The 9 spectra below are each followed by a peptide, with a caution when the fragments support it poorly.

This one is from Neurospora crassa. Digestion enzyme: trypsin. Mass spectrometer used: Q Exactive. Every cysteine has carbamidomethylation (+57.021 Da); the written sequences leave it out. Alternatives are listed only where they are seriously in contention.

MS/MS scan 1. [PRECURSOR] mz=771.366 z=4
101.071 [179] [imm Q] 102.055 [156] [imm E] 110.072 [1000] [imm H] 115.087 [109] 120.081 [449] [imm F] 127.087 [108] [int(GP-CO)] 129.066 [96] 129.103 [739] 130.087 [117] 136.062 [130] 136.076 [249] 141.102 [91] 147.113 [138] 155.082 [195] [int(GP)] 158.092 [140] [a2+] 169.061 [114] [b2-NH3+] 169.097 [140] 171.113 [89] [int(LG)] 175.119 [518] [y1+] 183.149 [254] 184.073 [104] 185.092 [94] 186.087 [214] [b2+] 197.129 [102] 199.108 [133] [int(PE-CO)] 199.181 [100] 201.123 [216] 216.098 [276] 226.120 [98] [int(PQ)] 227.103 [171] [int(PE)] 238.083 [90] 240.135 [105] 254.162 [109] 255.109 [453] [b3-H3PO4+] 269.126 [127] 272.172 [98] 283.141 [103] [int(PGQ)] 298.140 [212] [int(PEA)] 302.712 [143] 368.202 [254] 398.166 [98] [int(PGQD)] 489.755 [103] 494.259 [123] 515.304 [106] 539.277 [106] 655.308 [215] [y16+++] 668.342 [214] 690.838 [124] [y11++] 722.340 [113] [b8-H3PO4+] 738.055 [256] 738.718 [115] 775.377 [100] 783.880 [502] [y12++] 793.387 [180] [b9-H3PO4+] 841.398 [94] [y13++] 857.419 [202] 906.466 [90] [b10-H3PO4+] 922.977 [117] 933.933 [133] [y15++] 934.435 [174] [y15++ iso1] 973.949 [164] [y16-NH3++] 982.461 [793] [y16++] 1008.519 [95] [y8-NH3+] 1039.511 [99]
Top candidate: NAS[Phospho]LGPEAALLPGQDWSHMPQFQGHRR with an M+2 precursor
Confidence in the match: 0.90
Formula: C131H199N42O41PS

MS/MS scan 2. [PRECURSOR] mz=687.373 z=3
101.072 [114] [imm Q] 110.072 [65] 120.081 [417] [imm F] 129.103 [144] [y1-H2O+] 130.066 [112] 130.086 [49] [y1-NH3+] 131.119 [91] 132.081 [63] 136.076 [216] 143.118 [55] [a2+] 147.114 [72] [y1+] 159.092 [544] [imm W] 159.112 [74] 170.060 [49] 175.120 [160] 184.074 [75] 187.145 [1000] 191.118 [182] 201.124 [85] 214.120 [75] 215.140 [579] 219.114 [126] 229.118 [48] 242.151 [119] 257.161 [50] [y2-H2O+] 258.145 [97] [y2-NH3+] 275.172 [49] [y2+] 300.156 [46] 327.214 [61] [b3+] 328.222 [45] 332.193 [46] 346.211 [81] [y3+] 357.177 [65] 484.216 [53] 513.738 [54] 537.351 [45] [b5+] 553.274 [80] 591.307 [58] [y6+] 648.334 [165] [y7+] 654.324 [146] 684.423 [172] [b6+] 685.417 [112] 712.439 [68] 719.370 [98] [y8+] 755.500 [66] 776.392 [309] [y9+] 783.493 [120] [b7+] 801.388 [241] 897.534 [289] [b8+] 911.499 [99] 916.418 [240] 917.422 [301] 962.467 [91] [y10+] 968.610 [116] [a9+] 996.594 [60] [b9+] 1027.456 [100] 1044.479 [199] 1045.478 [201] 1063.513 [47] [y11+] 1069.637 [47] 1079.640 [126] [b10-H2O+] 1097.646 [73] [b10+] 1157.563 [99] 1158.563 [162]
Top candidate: GLRPLFVNVTWGAGGSTAQK with an M+1 precursor
Confidence in the match: 0.99
Formula: C93H147N27O26

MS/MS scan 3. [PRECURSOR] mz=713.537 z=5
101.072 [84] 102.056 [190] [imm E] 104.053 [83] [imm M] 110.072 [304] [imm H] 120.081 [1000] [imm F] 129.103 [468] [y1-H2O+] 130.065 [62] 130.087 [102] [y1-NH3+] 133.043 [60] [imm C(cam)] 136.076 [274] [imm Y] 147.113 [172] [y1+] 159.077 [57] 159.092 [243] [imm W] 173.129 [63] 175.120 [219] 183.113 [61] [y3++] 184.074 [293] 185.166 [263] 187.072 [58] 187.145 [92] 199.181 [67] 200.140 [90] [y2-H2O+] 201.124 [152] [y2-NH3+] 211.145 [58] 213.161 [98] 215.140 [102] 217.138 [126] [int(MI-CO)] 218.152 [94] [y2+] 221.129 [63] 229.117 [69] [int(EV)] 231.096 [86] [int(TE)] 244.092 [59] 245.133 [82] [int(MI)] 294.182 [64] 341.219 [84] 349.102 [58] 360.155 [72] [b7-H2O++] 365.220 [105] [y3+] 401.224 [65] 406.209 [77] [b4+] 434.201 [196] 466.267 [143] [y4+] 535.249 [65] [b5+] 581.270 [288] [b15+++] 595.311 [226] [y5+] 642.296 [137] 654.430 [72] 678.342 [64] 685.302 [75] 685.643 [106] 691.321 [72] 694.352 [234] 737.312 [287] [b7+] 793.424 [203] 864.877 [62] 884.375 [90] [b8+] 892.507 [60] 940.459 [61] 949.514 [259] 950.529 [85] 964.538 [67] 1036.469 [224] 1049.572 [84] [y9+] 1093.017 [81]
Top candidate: KGGYESDFTEVDWVKNDCLHMINNLETFAK with an M+3 precursor
Confidence in the match: 0.80
Close rivals: KGGYESDFTEVDWVKN[Deamidated]DCLHMINNLETFAK with an M+2 precursor, probability 0.10

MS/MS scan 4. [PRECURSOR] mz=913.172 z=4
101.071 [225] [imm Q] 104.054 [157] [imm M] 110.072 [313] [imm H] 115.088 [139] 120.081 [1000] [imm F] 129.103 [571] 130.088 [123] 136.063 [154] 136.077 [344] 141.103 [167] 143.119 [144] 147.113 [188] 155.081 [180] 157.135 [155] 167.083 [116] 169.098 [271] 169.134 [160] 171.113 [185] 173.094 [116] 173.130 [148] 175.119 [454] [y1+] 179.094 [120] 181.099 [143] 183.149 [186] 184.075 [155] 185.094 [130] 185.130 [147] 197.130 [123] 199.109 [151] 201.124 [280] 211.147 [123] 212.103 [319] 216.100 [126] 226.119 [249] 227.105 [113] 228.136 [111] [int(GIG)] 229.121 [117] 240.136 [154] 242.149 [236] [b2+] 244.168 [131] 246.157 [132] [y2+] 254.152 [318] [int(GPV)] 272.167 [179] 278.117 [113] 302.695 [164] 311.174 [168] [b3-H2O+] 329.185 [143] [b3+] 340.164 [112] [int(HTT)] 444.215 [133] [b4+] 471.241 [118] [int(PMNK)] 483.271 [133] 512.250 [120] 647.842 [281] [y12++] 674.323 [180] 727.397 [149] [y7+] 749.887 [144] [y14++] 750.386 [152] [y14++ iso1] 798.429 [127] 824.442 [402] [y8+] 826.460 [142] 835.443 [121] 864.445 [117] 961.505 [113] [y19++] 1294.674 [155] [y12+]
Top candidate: IQSDLAETQDDS[Phospho]ESQGPVGIGFPMNKPAHTTAAR with an M+1 precursor
Confidence in the match: 0.30
Close rivals: IQSDLAETQDDSES[Phospho]QGPVGIGFPMNKPAHTTAAR with an M+1 precursor, probability 0.30; IQSDLAET[Phospho]QDDSESQGPVGIGFPMNKPAHTTAAR with an M+1 precursor, probability 0.25

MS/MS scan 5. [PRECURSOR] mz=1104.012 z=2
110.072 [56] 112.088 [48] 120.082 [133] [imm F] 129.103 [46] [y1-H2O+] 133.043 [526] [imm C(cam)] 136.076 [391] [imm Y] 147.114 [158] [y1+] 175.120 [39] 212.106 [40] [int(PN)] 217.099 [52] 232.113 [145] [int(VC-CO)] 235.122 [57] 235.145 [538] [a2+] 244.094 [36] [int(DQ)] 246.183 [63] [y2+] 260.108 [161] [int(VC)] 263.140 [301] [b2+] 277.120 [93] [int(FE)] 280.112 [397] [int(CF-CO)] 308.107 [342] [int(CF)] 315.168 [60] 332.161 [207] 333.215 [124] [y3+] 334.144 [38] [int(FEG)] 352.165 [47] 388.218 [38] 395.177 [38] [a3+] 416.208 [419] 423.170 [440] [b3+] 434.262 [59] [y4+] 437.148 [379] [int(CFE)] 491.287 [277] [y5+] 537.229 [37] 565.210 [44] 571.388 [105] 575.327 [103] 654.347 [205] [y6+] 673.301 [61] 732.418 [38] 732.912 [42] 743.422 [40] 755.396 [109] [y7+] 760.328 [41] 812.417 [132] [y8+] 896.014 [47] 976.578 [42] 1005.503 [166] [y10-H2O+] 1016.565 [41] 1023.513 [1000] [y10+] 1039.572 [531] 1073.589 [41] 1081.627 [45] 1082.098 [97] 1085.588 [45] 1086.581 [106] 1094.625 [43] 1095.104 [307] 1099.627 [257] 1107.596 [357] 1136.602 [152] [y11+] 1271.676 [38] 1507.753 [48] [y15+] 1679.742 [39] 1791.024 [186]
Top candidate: YVCFEGADQLPNGTYGTSVK with an M+1 precursor
Confidence in the match: 0.99
Formula: C97H144N24O33S

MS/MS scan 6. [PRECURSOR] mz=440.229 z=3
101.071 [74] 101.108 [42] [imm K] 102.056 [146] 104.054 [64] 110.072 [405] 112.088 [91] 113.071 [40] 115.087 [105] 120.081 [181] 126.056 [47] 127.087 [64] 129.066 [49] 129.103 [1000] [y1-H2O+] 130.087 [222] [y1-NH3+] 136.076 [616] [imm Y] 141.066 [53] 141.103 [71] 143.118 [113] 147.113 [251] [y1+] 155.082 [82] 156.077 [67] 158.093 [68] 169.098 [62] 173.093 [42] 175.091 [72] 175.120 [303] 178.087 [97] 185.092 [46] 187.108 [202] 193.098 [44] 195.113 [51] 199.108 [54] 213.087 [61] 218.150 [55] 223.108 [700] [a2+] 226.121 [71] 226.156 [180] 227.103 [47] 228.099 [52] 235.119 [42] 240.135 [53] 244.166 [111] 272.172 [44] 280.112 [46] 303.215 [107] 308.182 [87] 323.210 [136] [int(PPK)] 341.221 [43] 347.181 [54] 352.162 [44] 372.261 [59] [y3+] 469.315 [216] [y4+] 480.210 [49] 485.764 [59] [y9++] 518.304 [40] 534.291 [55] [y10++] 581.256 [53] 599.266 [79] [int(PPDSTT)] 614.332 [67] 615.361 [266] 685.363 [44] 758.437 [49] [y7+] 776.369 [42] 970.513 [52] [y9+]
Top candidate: SYPPDSTTPPKK with an M+1 precursor
Confidence in the match: 0.99
Formula: C59H92N14O20

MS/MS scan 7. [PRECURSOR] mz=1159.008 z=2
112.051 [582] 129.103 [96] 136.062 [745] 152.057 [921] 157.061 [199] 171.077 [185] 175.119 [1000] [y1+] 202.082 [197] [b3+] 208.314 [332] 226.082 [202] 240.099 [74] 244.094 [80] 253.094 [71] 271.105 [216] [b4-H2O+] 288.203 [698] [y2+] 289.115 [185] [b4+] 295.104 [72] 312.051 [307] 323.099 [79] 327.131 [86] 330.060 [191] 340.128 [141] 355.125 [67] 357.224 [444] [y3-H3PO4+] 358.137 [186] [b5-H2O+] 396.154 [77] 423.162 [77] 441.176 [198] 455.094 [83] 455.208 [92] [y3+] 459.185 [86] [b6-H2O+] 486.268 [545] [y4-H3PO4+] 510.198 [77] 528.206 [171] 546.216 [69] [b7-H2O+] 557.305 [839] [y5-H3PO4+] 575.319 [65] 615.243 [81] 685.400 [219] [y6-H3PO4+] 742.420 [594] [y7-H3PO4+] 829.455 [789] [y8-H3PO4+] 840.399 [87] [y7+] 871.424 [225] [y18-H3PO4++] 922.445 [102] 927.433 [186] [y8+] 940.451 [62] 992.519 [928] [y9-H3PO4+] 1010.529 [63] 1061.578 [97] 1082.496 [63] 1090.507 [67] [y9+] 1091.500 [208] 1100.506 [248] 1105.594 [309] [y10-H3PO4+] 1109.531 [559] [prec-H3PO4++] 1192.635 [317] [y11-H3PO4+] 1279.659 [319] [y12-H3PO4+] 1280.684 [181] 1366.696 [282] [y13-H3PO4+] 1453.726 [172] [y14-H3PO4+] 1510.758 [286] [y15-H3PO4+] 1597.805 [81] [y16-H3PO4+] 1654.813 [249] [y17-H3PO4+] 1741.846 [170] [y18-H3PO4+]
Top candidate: GGSSSTSGSGSSSSIYSGKAES[Phospho]IR with an M+1 precursor
Confidence in the match: 0.99
Formula: C88H147N28O43P

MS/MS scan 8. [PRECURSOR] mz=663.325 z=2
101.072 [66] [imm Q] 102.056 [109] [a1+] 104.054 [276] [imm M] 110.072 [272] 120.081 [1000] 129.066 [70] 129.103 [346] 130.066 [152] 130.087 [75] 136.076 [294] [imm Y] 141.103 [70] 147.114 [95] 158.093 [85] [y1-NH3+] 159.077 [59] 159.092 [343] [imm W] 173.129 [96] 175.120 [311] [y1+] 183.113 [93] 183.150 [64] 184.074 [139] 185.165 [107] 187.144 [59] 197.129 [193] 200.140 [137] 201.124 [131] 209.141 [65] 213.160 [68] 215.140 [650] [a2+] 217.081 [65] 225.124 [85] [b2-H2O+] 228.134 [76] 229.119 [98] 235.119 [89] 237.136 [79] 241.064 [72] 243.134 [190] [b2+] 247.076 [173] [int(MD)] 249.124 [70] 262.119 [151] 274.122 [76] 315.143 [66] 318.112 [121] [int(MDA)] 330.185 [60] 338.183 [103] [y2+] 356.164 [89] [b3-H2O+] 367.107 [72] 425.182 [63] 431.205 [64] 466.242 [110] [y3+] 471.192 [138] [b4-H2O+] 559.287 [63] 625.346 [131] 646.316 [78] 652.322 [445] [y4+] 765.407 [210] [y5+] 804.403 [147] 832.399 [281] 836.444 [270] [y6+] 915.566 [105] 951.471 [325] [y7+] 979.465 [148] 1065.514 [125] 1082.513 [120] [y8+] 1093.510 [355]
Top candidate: ELMDAIWQYR with an M+1 precursor
Confidence in the match: 0.99
Formula: C60H89N15O17S

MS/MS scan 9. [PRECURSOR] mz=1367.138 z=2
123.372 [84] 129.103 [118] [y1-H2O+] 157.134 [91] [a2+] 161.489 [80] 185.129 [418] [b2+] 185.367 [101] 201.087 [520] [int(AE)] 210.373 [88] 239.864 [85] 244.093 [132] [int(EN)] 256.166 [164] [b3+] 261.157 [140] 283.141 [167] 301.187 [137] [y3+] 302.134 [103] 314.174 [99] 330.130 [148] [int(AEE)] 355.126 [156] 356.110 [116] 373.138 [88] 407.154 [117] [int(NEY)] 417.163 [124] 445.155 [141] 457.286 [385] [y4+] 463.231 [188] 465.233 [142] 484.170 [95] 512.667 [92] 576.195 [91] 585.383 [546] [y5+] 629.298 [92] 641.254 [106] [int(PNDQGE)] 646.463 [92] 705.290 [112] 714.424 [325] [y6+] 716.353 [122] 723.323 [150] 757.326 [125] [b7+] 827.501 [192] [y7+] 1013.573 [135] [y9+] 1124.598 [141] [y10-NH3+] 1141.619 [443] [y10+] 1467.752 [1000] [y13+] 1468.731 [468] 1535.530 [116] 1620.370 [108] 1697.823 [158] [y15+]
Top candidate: ALAEENEYDTEPNDQGEIEKRPGK with an M+1 precursor
Confidence in the match: 0.98
Formula: C114H178N32O46